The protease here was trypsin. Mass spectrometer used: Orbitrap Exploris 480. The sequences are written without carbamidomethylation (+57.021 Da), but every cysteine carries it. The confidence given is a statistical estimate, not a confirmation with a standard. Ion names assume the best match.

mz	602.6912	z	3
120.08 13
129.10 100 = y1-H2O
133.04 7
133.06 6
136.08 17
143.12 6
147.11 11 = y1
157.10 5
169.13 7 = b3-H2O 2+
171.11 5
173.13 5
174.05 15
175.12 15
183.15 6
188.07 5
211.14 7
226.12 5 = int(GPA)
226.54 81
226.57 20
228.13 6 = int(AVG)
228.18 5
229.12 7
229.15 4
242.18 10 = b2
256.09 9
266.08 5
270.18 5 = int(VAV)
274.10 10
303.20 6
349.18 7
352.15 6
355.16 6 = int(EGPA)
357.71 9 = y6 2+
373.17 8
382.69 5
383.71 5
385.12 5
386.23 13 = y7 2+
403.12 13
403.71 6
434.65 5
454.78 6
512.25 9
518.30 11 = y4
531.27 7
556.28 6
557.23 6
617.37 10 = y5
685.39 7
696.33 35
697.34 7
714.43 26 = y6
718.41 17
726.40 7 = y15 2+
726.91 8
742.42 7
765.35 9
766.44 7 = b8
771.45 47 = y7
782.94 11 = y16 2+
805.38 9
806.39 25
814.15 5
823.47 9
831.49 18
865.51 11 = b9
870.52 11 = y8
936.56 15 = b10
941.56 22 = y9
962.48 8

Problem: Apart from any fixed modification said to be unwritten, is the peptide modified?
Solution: Negative.

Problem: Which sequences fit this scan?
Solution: IKIGEGPAVAVGPVTNRK
Certainty: near certain
Alternative assignments: none close
Further peaks fit a co-eluting peptide: GDTVITTGGVVGK/2 at m/z 602.33, with b3 274.10, y3 303.20, b4 373.17, y8 718.41, y9 831.49